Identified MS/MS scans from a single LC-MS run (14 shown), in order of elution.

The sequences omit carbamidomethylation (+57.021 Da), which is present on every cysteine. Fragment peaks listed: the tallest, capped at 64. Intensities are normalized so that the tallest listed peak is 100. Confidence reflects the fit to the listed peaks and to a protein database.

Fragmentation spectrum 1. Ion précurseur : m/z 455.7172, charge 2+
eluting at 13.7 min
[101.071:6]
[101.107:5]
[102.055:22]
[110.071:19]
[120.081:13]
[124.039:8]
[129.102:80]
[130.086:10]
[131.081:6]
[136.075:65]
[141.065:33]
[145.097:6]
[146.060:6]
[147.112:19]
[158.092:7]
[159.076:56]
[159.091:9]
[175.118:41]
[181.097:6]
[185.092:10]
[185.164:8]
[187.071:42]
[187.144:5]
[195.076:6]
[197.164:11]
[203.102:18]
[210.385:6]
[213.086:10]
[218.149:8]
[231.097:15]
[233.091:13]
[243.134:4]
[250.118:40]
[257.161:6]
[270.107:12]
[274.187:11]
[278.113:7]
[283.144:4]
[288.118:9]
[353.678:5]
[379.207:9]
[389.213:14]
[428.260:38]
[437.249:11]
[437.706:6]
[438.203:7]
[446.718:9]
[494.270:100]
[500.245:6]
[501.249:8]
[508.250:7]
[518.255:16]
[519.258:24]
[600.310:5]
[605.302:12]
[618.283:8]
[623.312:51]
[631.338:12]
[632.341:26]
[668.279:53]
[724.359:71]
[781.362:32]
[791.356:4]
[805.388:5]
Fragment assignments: 175.118 (y1 +R), 274.187 (y2 +V), 437.249 (y3 +Y), 494.270 (y4 +G), 623.312 (y5 +E), 724.359 (y6 +T), 187.071 (b2 +GE), 288.118 (b3 +T), 158.092 (y1-NH3), 257.161 (y2-NH3), 605.302 (y5-H2O), 353.678 (y6-H2O²⁺), 270.107 (b3-H2O), 159.076 (a2), 203.102 (internal ET-CO), 213.086 (internal ET-H2O), 231.097 (internal ET), 102.055 (immonium E), 136.075 (immonium Y)
Peptide candidates:
#1 GETEGYVR (99%)
Matched intensity: 47%
From protein: Lupus La protein homolog (LOC116298004, A0A6P8IAG4)

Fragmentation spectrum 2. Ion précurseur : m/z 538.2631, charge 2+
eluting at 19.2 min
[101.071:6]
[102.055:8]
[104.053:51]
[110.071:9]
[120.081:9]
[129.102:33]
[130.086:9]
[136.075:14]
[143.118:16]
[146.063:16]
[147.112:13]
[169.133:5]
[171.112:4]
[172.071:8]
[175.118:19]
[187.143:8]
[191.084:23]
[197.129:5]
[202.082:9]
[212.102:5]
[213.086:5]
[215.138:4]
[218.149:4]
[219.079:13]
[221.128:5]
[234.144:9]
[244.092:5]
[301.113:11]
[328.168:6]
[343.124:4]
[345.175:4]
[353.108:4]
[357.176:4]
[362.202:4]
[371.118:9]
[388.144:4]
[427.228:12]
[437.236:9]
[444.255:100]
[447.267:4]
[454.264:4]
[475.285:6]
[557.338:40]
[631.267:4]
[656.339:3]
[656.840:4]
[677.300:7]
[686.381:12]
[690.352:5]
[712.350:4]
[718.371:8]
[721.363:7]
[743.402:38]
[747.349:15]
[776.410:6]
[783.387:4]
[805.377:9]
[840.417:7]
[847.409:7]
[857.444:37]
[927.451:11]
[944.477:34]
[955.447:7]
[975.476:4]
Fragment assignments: 175.118 (y1 +R), 444.255 (y4 +PAT), 557.338 (y5 +I), 686.381 (y6 +E), 743.402 (y7 +G), 857.444 (y8 +N), 944.477 (y9 +S), 219.079 (b2 +MS), 427.228 (y4-NH3), 840.417 (y8-NH3), 927.451 (y9-NH3), 191.084 (a2), 172.071 (internal NG), 202.082 (internal SN), 301.113 (internal NGE), 388.144 (internal SNGE), 102.055 (immonium E), 104.053 (immonium M)
Peptide candidates:
#1 MSNGEIPATR (99%)
Matched intensity: 57%
From protein: Calcium-binding mitochondrial carrier protein Aralar1-like (LOC116308297, A0A6P8J4E0)

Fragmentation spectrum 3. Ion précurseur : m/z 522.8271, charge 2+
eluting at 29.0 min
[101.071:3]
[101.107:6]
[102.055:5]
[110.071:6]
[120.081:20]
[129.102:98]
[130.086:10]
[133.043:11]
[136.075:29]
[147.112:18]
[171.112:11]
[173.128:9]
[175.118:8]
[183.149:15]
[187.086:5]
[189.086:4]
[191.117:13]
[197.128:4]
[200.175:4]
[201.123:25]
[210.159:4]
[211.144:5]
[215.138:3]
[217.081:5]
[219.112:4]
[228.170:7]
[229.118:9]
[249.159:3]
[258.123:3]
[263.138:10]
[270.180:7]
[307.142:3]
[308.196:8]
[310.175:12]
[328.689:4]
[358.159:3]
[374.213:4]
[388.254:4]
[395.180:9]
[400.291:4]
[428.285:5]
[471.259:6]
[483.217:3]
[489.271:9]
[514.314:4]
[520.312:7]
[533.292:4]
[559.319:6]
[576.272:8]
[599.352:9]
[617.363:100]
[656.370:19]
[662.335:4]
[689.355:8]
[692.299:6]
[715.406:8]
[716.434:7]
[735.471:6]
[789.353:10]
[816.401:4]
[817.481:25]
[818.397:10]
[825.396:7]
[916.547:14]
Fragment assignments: 147.112 (y1 +K), 310.175 (y2 +Y), 520.312 (y4 +PL), 617.363 (y5 +P), 716.434 (y6 +V), 817.481 (y7 +T), 916.547 (y8 +V), 228.170 (b2 +KV), 428.285 (b4 +TV), 735.471 (b7 +PPL), 129.102 (y1-H2O), 130.086 (y1-NH3), 210.159 (b2-H2O), 211.144 (b2-NH3), 101.107 (a1), 200.175 (a2), 400.291 (a4), 514.314 (precursor-NH3²⁺), 308.196 (internal PPL), 471.259 (internal PPLY), 136.075 (immonium Y)
Peptide candidates:
#1 KVTVPPLYK (99%)
Matched intensity: 53%
From protein: 60S ribosomal protein L18a (LOC116301669, A0A6P8IIP3)
Likely co-fragmented peptide: DIELSDAQR (2+), giving 175.118 (y1), 229.118 (b2), 358.159 (b3), 374.213 (y3), 576.272 (y5), 689.355 (y6), 818.397 (y7)

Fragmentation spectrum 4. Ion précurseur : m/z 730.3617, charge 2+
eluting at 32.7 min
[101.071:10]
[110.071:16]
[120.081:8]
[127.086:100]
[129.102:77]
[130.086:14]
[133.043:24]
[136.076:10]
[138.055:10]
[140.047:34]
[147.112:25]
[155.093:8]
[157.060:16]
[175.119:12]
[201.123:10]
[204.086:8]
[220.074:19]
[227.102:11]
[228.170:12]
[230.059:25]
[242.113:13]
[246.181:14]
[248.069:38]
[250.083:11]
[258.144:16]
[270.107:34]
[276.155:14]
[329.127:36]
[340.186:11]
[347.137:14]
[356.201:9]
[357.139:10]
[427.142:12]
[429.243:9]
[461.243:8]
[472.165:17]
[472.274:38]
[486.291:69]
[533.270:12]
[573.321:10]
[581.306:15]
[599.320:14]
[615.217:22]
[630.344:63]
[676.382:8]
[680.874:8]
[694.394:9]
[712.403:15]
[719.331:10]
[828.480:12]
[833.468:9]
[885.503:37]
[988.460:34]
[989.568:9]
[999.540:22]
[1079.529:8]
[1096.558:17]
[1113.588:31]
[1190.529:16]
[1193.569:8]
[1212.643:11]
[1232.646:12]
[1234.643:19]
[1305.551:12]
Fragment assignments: 147.112 (y1 +K), 276.155 (y2 +E), 486.291 (y4 +PL), 573.321 (y5 +S), 630.344 (y6 +G), 828.480 (y8 +VV), 885.503 (y9 +G), 999.540 (y10 +N), 1113.588 (y11 +N), 248.069 (b2 +CS), 347.137 (b3 +V), 129.102 (y1-H2O), 130.086 (y1-NH3), 258.144 (y2-H2O), 356.201 (y7-H2O²⁺), 1096.558 (y11-NH3), 230.059 (b2-H2O), 329.127 (b3-H2O), 615.217 (b6-NH3), 133.043 (a1), 220.074 (a2), 242.113 (internal GSP), 340.186 (internal PLE)
Peptide candidates:
#1 CSVNNGVVGSPLEK (99%)
Matched intensity: 49%
From protein: Hemicentin-1-like (LOC116308725, A0A6P8J4T8)

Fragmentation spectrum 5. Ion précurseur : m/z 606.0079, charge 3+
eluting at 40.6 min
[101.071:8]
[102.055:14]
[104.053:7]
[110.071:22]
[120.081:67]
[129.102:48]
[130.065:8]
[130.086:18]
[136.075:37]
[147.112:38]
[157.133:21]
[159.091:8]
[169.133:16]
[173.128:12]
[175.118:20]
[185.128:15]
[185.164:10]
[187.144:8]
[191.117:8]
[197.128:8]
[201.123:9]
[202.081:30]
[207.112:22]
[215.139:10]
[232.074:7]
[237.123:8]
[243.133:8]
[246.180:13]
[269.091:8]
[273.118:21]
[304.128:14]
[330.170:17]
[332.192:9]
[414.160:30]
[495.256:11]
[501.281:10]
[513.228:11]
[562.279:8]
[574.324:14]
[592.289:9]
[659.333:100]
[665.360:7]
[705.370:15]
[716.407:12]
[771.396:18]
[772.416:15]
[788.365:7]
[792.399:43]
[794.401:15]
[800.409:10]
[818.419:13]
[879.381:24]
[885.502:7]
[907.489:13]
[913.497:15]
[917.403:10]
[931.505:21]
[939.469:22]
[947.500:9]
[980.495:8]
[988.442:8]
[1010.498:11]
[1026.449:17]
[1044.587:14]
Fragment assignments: 147.112 (y1 +K), 246.180 (y2 +V), 562.279 (y5 +SND), 659.333 (y6 +P), 330.170 (y6²⁺), 772.416 (y7 +I), 885.502 (y8 +L), 818.419 (b8), 931.505 (b9 +I), 1044.587 (b10 +L), 129.102 (y1-H2O), 130.086 (y1-NH3), 800.409 (b8-H2O), 913.497 (b9-H2O), 414.160 (internal PSND), 513.228 (internal PSNDV), 102.055 (immonium E)
Peptide candidates:
#1 IKTETGTSILIPSNDVK (90%)
Matched intensity: 36%
From protein: Vigilin-like (LOC116290901, A0A6P8HFY0)
Likely co-fragmented peptide: RPNFDSAEALSKPWAK (3+), giving 501.281 (y4), 716.407 (y6), 788.365 (b7), 917.403 (b8), 988.442 (b9)

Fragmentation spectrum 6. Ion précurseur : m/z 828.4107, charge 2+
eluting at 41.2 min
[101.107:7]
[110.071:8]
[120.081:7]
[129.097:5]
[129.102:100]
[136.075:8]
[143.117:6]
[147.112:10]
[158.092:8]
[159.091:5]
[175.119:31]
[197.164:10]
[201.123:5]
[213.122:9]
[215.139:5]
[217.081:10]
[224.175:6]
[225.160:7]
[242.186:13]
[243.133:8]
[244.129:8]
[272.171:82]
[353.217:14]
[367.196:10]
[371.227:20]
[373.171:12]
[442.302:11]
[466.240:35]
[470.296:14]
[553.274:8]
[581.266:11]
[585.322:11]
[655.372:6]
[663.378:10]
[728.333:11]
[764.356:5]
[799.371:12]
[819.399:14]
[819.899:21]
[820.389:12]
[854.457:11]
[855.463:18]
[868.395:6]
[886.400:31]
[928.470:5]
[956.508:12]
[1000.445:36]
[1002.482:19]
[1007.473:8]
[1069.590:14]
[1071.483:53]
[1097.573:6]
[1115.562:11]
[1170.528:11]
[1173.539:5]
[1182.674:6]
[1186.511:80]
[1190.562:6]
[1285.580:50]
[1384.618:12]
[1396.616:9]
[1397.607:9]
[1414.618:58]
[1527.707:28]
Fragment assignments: 175.119 (y1 +R), 466.240 (y3 +QY), 581.266 (y4 +D), 728.333 (y5 +F), 799.371 (y6 +A), 886.400 (y7 +S), 1000.445 (y8 +N), 1071.483 (y9 +A), 1186.511 (y10 +D), 1285.580 (y11 +V), 1414.618 (y12 +E), 1527.707 (y13 +L), 764.356 (y13²⁺), 242.186 (b2 +KL), 371.227 (b3 +E), 470.296 (b4 +V), 585.322 (b5 +D), 928.470 (b9), 1190.562 (b11 +FD), 158.092 (y1-NH3), 868.395 (y7-H2O), 1396.616 (y12-H2O), 224.175 (b2-H2O), 225.160 (b2-NH3), 353.217 (b3-H2O), 1173.539 (b11-NH3), 101.107 (a1), 442.302 (a4), 819.399 (precursor-H2O²⁺), 215.139 (internal LE-CO), 243.133 (internal LE), 120.081 (immonium F), 136.075 (immonium Y), 819.899 (precursor-H2O²⁺ isotope)
Peptide candidates:
#1 KLEVDANSAFDQYR (90%)
Matched intensity: 59%
From protein: F-actin-capping protein subunit beta (LOC116303685, A0A6P8IPY4)

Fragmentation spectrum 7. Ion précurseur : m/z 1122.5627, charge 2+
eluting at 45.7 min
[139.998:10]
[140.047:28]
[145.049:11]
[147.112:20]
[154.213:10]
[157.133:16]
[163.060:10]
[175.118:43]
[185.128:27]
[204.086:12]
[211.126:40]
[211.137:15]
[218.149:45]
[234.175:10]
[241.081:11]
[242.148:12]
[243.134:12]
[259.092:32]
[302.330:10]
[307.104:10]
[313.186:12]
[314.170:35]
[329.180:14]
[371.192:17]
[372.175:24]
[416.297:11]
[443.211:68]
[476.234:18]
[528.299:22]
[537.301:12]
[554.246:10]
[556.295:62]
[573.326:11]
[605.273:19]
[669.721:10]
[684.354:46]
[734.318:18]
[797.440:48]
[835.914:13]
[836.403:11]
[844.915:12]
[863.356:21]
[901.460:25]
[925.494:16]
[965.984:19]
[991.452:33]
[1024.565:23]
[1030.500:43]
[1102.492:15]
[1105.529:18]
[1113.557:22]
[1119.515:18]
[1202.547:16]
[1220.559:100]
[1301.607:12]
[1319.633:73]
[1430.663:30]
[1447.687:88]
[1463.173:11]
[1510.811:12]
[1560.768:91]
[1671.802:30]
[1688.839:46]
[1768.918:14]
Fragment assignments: 147.112 (y1 +K), 218.149 (y2 +A), 476.234 (y4 +EE), 605.273 (y5 +E), 734.318 (y6 +E), 863.356 (y7 +E), 991.452 (y8 +K), 1119.515 (y9 +Q), 1220.559 (y10 +T), 1319.633 (y11 +V), 1447.687 (y12 +Q), 1560.768 (y13 +L), 1688.839 (y14 +Q), 844.915 (y14²⁺), 901.460 (y15²⁺ +L), 965.984 (y16²⁺ +E), 1030.500 (y17²⁺ +E), 185.128 (b2 +AL), 314.170 (b3 +E), 443.211 (b4 +E), 556.295 (b5 +L), 684.354 (b6 +Q), 797.440 (b7 +L), 925.494 (b8 +Q), 1024.565 (b9 +V), 1510.811 (b13), 329.180 (y3-H2O), 1102.492 (y9-NH3), 1202.547 (y10-H2O), 1301.607 (y11-H2O), 1430.663 (y12-NH3), 1671.802 (y14-NH3), 835.914 (y14-H2O²⁺), 836.403 (y14-NH3²⁺), 157.133 (a2), 528.299 (a5), 1113.557 (precursor-H2O²⁺), 241.081 (internal EE-H2O), 242.148 (internal LQ), 243.134 (internal LE), 259.092 (internal EE), 371.192 (internal ELQ), 372.175 (internal LEE)
Peptide candidates:
#1 ALEELQLQVTQKEEEEEAK (99%)
Matched intensity: 81%

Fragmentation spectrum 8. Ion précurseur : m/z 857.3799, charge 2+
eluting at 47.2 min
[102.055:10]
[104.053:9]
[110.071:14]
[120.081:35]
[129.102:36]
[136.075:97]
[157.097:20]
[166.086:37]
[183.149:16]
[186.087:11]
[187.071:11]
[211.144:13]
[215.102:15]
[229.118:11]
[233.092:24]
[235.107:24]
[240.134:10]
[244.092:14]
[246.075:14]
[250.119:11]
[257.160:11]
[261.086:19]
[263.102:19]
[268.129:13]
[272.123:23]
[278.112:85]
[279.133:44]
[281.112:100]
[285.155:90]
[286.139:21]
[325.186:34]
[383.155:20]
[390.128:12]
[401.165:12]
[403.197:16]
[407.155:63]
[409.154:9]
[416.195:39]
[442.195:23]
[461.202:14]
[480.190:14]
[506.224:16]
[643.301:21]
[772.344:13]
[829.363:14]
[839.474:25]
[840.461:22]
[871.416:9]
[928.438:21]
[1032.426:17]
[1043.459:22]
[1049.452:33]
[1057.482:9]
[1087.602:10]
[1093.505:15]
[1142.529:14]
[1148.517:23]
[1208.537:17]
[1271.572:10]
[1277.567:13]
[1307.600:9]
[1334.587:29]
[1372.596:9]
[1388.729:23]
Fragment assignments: 166.086 (y1 +F), 281.112 (y2 +D), 1093.505 (y10), 1208.537 (y11 +D), 1307.600 (y12 +V), 278.112 (b2 +YN), 407.155 (b3 +E), 506.224 (b4 +V), 1049.452 (b9), 1148.517 (b10 +V), 1277.567 (b11 +E), 1334.587 (b12 +G), 263.102 (y2-H2O), 261.086 (b2-NH3), 390.128 (b3-NH3), 1032.426 (b9-NH3), 250.119 (a2), 129.102 (internal GV-CO), 157.097 (internal GV), 187.071 (internal GE), 215.102 (internal VD), 229.118 (internal EV), 244.092 (internal NE), 268.129 (internal GEV-H2O), 272.123 (internal GVD), 286.139 (internal GEV), 401.165 (internal EGVD), 102.055 (immonium E), 120.081 (immonium F), 136.075 (immonium Y)
Peptide candidates:
#1 YNEVDNKGEVEGVDF (99%)
Matched intensity: 55%
From protein: Acyl-coenzyme A oxidase (LOC116288718, A0A6P8HFP9)

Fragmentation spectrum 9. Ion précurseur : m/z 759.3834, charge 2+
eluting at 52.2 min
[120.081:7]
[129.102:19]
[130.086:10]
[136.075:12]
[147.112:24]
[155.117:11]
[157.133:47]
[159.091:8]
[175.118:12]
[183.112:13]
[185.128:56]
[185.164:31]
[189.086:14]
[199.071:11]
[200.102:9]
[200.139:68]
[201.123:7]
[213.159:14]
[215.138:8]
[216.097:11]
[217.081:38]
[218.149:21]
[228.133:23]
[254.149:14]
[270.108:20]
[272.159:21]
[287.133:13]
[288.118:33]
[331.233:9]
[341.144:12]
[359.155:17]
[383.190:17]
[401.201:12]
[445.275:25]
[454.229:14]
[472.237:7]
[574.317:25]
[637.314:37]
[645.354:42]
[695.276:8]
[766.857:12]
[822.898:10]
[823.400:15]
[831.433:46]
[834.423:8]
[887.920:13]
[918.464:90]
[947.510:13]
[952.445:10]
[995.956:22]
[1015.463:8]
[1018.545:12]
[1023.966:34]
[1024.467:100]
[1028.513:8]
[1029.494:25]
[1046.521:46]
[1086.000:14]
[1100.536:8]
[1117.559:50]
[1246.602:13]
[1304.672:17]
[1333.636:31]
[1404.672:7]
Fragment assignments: 147.112 (y1 +K), 218.149 (y2 +A), 331.233 (y3 +L), 445.275 (y4 +N), 574.317 (y5 +E), 645.354 (y6 +A), 831.433 (y7 +W), 918.464 (y8 +S), 1046.521 (y9 +Q), 1117.559 (y10 +A), 1246.602 (y11 +E), 1333.636 (y12 +S), 1404.672 (y13 +A), 185.128 (b2 +LA), 272.159 (b3 +S), 401.201 (b4 +E), 472.237 (b5 +A), 129.102 (y1-H2O), 130.086 (y1-NH3), 200.139 (y2-H2O), 201.123 (y2-NH3), 1028.513 (y9-H2O), 1029.494 (y9-NH3), 1100.536 (y10-NH3), 254.149 (b3-H2O), 383.190 (b4-H2O), 454.229 (b5-H2O), 157.133 (a2), 189.086 (internal SE-CO), 199.071 (internal SE-H2O), 200.102 (internal AQ), 216.097 (internal QS), 217.081 (internal SE), 228.133 (internal NL), 270.108 (internal ASE-H2O), 287.133 (internal AQS), 288.118 (internal ASE), 359.155 (internal ASEA), 159.091 (immonium W)
Peptide candidates:
#1 LASEAQSWAENLAK (99%)
Matched intensity: 68%
From protein: Secreted protein PRY1-like (LOC116289051, A0A6P8H5Z8)

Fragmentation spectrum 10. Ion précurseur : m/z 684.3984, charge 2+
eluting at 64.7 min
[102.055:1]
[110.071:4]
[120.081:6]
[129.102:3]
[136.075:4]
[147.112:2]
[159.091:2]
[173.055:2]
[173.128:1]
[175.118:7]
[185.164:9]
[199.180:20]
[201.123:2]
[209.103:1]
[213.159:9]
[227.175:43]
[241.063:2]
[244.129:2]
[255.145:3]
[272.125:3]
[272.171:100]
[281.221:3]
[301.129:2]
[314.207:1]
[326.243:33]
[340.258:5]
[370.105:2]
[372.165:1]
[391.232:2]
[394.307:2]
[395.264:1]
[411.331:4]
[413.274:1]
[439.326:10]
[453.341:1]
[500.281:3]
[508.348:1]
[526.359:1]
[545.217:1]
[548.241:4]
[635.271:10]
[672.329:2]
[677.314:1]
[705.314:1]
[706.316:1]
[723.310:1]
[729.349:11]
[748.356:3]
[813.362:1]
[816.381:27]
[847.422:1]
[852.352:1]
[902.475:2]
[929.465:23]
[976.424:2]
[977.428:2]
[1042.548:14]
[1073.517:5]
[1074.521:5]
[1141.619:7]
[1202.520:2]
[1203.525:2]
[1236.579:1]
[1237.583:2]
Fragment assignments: 175.118 (y1 +R), 272.171 (y2 +P), 500.281 (y4 +LD), 672.329 (y6 +GD), 729.349 (y7 +G), 816.381 (y8 +S), 929.465 (y9 +L), 1042.548 (y10 +I), 1141.619 (y11 +V), 227.175 (b2 +IL), 326.243 (b3 +V), 439.326 (b4 +I), 255.145 (y2-NH3), 199.180 (a2), 411.331 (a4), 173.055 (internal GD), 173.128 (internal LS-CO), 185.164 (internal LV-CO), 201.123 (internal LS), 213.159 (internal LV), 314.207 (internal ILS), 413.274 (internal VILS)
Peptide candidates:
#1 ILVILSGGDLDPR (99%)
Matched intensity: 76%
From protein: Uncharacterized protein LOC116307005 (LOC116307005, A0A6P8J4T9)

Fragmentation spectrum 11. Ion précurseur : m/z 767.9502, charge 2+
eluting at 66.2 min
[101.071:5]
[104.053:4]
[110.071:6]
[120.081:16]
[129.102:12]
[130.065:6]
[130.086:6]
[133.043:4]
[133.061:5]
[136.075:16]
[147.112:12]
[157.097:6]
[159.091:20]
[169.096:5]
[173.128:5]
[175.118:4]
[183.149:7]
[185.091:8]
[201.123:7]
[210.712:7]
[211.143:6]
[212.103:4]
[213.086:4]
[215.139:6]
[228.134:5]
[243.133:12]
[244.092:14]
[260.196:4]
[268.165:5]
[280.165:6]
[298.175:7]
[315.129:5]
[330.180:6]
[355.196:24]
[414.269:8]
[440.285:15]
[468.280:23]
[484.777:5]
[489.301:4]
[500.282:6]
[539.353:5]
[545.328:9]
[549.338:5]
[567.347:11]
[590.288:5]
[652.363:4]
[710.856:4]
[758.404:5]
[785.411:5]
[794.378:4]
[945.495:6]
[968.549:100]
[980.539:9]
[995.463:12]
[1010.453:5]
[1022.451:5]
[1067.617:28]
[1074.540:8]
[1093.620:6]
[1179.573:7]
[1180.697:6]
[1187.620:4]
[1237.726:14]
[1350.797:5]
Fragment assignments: 175.118 (y1 +R), 968.549 (y9), 484.777 (y9²⁺), 1067.617 (y10 +V), 1180.697 (y11 +I), 1237.726 (y12 +G), 1350.797 (y13 +L), 185.091 (b2 +SP), 298.175 (b3 +L), 355.196 (b4 +G), 468.280 (b5 +I), 567.347 (b6 +V), 280.165 (b3-H2O), 549.338 (b6-H2O), 157.097 (a2), 440.285 (a5), 539.353 (a6), 183.149 (internal PL-CO), 211.143 (internal PL), 244.092 (internal NE), 268.165 (internal PLG)
Peptide candidates:
#1 SPLGIVPLAGNEVIR (99%)
Matched intensity: 50%
From protein: Rho GTPase-activating protein 24-like isoform X1 (LOC116301229, A0A6P8IHG6)

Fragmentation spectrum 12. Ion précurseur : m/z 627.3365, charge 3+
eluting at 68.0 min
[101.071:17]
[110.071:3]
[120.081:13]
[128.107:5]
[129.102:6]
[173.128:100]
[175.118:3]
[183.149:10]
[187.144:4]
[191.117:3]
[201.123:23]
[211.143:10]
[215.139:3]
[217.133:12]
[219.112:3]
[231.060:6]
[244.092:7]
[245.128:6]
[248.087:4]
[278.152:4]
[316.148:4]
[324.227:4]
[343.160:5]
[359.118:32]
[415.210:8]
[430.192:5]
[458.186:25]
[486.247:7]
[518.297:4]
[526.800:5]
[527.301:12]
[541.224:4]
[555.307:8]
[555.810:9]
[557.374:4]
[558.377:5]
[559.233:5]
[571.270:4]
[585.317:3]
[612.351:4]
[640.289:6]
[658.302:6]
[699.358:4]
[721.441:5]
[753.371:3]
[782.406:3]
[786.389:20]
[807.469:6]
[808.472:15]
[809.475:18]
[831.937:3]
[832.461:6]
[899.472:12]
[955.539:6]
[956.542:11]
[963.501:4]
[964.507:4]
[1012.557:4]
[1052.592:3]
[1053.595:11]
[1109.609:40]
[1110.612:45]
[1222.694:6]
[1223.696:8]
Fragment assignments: 278.152 (y2 +MK), 415.210 (y3 +H), 486.247 (y4 +A), 585.317 (y5 +V), 699.358 (y6 +N), 786.389 (y7 +S), 899.472 (y8 +I), 1012.557 (y9 +L), 1109.609 (y10 +P), 555.307 (y10²⁺), 1222.694 (y11 +L), 201.123 (b2 +TV), 316.148 (b3 +D), 559.233 (b5 +DQ), 658.302 (b6 +V), 129.102 (y1-H2O), 541.224 (b5-H2O), 640.289 (b6-H2O), 753.371 (b7-H2O), 173.128 (a2), 183.149 (internal LP-CO), 211.143 (internal LP), 231.060 (internal DD), 244.092 (internal DQ), 324.227 (internal LPL), 343.160 (internal DQV), 359.118 (internal DDQ), 458.186 (internal VDDQ), 101.071 (immonium Q), 110.071 (immonium H), 555.810 (y10²⁺ isotope), 1110.612 (y10 isotope), 1223.696 (y11 isotope)
Peptide candidates:
#1 TVDDQVLPLISNVAHMK (99%)
Matched intensity: 70%
From protein: Large ribosomal subunit protein eL6 (LOC116291922, A0A6P8HF32)

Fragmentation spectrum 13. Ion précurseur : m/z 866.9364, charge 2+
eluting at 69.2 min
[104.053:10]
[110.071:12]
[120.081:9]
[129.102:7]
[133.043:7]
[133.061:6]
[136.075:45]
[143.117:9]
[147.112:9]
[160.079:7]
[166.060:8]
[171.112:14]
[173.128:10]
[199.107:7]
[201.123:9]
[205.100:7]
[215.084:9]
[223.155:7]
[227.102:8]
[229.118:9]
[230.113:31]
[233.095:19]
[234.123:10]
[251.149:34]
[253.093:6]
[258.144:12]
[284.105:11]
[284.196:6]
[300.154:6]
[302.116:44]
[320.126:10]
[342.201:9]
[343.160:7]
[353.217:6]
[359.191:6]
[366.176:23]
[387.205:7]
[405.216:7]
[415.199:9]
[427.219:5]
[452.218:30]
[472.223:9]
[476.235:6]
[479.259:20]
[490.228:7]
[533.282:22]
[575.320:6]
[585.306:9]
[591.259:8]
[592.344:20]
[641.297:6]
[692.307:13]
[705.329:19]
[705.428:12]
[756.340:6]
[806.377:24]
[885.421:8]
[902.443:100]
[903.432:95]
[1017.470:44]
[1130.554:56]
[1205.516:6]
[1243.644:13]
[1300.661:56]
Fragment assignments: 147.112 (y1 +K), 1017.470 (y9), 1130.554 (y10 +L), 1243.644 (y11 +I), 1300.661 (y12 +G), 233.095 (b2 +MT), 320.126 (b3 +S), 490.228 (b5 +IG), 129.102 (y1-H2O), 215.084 (b2-H2O), 302.116 (b3-H2O), 415.199 (b4-H2O), 472.223 (b5-H2O), 585.306 (b6-H2O), 205.100 (a2), 258.144 (internal SIG), 284.196 (internal IGI), 359.191 (internal TSIG), 427.219 (internal PLTD), 104.053 (immonium M)
Peptide candidates:
#1 MTSIGILEPLTDEADK (90%)
Matched intensity: 32%
From protein: RNA-binding protein RO60 (LOC116296927, A0A6P8HZQ9)

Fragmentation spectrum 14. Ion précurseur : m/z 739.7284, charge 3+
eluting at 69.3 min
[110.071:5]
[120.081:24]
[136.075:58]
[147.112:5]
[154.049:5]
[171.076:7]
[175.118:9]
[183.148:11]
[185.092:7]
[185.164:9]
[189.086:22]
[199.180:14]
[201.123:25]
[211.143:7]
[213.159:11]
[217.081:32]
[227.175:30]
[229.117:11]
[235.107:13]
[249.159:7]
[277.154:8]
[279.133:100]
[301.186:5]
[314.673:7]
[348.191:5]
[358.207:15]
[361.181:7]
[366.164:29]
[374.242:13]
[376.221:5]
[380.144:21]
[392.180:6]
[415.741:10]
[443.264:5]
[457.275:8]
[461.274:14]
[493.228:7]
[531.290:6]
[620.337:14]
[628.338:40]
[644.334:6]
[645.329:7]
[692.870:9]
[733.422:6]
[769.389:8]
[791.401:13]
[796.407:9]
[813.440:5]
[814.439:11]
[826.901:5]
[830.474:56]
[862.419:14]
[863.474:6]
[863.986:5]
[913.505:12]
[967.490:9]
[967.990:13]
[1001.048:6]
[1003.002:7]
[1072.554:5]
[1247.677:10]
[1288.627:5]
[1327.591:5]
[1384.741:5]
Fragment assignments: 147.112 (y1 +K), 301.186 (y3 +GP), 358.207 (y4 +G), 457.275 (y5 +V), 620.337 (y6 +Y), 733.422 (y7 +L), 830.474 (y8 +P), 415.741 (y8²⁺), 1247.677 (y12), 1384.741 (y13 +H), 692.870 (y13²⁺), 813.440 (y15²⁺ +LQ), 1001.048 (y18²⁺ +YLV), 217.081 (b2 +SE), 380.144 (b3 +Y), 493.228 (b4 +L), 1288.627 (b11), 189.086 (a2), 376.221 (internal YLV), 110.071 (immonium H), 120.081 (immonium F), 136.075 (immonium Y)
Peptide candidates:
#1 SEYLVLQHGFNVPLYVGGPK (99%)
Matched intensity: 38%
From protein: Uncharacterized protein LOC116302086 (LOC116302086, A0A6P8IJR2)

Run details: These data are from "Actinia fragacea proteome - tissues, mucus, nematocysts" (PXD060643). Species of origin: Actinia fragacea. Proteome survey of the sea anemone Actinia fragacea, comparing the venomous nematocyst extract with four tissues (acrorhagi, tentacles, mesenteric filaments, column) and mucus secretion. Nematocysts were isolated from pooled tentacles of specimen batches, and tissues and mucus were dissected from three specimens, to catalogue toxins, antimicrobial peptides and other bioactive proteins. Experimental condition: material: nematocysts; extract: SDT buffer protein extract, trypsin digest. Protein digestion was performed with trypsin. Acquired on Q Exactive HF.